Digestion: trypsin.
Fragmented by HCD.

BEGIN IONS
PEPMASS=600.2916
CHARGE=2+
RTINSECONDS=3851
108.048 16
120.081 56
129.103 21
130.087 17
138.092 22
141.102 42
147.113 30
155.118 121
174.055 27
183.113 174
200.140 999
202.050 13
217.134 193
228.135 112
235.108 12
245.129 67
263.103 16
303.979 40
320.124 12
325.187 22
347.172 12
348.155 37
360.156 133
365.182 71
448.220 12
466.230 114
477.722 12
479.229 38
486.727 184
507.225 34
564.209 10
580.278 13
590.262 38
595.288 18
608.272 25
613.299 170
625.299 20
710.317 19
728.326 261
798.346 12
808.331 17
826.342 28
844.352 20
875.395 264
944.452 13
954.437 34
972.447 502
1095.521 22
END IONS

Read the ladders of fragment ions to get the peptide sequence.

The precursor at m/z 600.2916 with charge 2+ has a neutral mass of 1198.569 Da.

y series read C-terminus first; origin at water plus a proton (19.018):
y1 147.113: +128.095 = K
y? 365.182: +218.069 = a mass that would fit A + M(+15.99), or M + S
y? 466.230: +101.048 = T
y? 613.299: +147.069 = F
y? 728.326: +115.027 = D
y? 875.395: +147.069 = F
y? 972.447: +97.052 = P
From the end of the y ladder to the whole peptide (MH+): 227.13 = a mass that would fit A + R, or L/I + N, or Q + V

b ions: N-terminus first, starting mass one proton (1.007):
b2 228.135: +227.128 = a mass that would fit A + R, or L/I + N, or Q + V
b3 325.187: +97.052 = P

That gives <gap 227.128>PFDFT<gap 218.069>K; these steps do not settle the rest.

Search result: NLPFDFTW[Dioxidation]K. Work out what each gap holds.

227.128: NL, 227.127 by calculation
218.069: W[Dioxidation], 218.069 by calculation
Its calculated mass is 1198.566 Da, and the precursor gives 1198.569.

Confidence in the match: high, 90%
Ion assignments:
m/z 120.081: Imm-F
m/z 129.103: y1-H2O
m/z 130.087: y1-NH3
m/z 147.113: y1
m/z 200.140: a2
m/z 217.134: internal-PF-CO
m/z 228.135: b2
m/z 235.108: internal-FD-CO
m/z 245.129: internal-PF
m/z 263.103: internal-FD
m/z 320.124: internal-TW[Dioxidation]
m/z 325.187: b3
m/z 347.172: y2-H2O
m/z 348.155: y2-NH3
m/z 360.156: internal-PFD
m/z 365.182: y2
m/z 448.220: y3-H2O
m/z 466.230: y3
m/z 477.722: y7-H2O^2
m/z 486.727: y7^2
m/z 507.225: internal-PFDF
m/z 595.288: y4-H2O
m/z 608.272: internal-PFDFT
m/z 613.299: y4
m/z 710.317: y5-H2O
m/z 728.326: y5
m/z 826.342: internal-PFDFTW[Dioxidation]
m/z 875.395: y6
m/z 954.437: y7-H2O
m/z 972.447: y7